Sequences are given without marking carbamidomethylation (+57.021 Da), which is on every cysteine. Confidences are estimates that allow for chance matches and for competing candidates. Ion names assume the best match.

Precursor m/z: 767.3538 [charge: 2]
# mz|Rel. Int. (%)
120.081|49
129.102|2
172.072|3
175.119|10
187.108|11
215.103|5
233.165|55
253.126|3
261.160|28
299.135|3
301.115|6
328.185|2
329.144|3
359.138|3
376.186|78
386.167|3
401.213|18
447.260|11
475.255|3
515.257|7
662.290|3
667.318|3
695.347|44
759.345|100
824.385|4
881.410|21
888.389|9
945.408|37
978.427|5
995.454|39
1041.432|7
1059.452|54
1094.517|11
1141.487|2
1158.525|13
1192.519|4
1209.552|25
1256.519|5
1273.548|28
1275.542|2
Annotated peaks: y1 = 175.119, y3 = 401.213, y4 = 515.257, y5 = 662.290, y6 = 759.345, y7 = 888.389, y8 = 945.408, y9 = 1059.452, y10 = 1158.525, y11 = 1273.548, b2 = 261.160, b3 = 376.186, b4 = 475.255, y6-CH4SO = 695.347, y7-CH4SO = 824.385, y8-CH4SO = 881.410, y9-CH4SO = 995.454, y9-H2O = 1041.432, y10-CH4SO = 1094.517, y10-NH3 = 1141.487, y11-CH4SO = 1209.552, y11-NH3 = 1256.519, a2 = 233.165, a4 = 447.260, int NG = 172.072, int DV-CO = 187.108, int DV = 215.103, int NGE = 301.115, int LDV = 328.185, int DVN = 329.144, int PM(ox)N = 359.138, int DVNG = 386.167, Imm-F = 120.081
Assignment: FLDVNGEPM(ox)NPER
P(correct): 99%
Chemical formula: C65H100N18O23S; Theoretical neutral mass: 1532.6929 Da; Precursor mass error: +0.1 ppm; Explained intensity: 97%; Protein match: A-type ATP synthase subunit B (atpB, A0A060HSU8); Position in protein: 113-125; Taxon: Nitrososphaera viennensis

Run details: The biological material was derived from Nitrososphaera viennensis EN76. Conditions of this sample: strain: EN76; material: membrane fraction; medium: freshwater medium with ammonium chloride and pyruvate; setting: continuous bioreactor culture; extract: n-dodecyl-beta-D-maltoside solubilised membrane proteins, gel bands. Digest: trypsin. Instrument: Q Exactive HF. Fragment m/z values are singly charged equivalents where a charge could be assigned, and as recorded otherwise.